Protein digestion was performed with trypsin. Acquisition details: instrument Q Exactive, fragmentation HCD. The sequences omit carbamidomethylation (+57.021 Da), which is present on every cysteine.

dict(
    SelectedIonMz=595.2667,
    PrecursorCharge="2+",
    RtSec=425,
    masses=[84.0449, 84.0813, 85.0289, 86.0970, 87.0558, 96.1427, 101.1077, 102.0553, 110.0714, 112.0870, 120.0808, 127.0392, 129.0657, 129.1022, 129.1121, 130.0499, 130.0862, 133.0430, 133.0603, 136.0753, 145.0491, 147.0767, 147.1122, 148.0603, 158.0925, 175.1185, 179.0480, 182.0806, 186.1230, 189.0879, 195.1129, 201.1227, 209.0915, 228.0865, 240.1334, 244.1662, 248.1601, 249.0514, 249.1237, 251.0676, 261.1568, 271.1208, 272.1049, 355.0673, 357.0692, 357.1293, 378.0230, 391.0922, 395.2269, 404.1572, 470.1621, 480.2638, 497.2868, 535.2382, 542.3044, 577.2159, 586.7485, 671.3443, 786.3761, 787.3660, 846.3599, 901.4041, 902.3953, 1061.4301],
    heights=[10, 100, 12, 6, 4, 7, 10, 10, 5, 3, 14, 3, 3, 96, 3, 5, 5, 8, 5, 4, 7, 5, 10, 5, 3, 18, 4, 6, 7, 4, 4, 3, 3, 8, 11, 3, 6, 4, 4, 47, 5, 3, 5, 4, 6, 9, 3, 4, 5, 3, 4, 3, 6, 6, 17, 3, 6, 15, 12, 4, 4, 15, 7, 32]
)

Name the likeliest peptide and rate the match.
KCDDEGPNVR
How sure: very strong, 99%
Other contenders: none

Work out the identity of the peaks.
84.0813 Imm-K-NH3; 1061.4301 y9; 175.1185 y1; 542.3044 y5; 901.4041 y8; 671.3443 y6; 786.3761 y7; 84.0449 Imm-E-H2O; 102.0553 Imm-E; 101.1077 a1; 133.0430 Imm-C(cam); 586.7485 parent-NH3 2+; 272.1049 b2-NH3; 87.0558 Imm-N; 391.0922 internal-CDD; 129.1121 Imm-R; 158.0925 y1-NH3; 112.0870 Imm-R-NH3; 271.1208 b2-H2O; 404.1572 b3

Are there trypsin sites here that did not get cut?
Cleavage did not occur after K1; the total is 1.

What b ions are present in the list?
b3.